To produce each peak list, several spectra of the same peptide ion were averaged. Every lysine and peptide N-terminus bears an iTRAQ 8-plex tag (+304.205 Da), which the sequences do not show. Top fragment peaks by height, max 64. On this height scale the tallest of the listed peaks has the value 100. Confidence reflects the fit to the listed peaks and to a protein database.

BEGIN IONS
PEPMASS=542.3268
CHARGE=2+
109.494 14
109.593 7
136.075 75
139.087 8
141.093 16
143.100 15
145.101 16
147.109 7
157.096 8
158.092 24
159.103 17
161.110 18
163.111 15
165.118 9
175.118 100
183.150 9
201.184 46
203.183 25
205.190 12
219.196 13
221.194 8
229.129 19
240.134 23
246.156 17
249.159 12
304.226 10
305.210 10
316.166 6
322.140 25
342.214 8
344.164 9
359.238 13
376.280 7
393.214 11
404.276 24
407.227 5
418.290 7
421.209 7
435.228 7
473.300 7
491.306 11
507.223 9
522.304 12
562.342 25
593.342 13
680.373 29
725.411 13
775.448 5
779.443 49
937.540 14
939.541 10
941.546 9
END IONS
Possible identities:
1) VSAYIAR: 99%
Chemical formula: C42[13C]7H82N13[15N]O13
Bonds covered: 6 of 6
Stretches of unproven order: none
Labelled peaks:
175.118: y1
246.156: y2
359.238: y3
522.304: y4
593.342: y5
680.373: y6
404.276: b1
491.306: b2
562.342: b3
725.411: b4
158.092: y1-NH3
229.129: y2-NH3
342.214: y3-NH3
473.300: b2-H2O
376.280: a1
322.140: internal SAY
435.228: internal SAYI
136.075: imm(Y)
305.210: intact tag

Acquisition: Origin (species): Arabidopsis thaliana. Ions fragmented via HCD.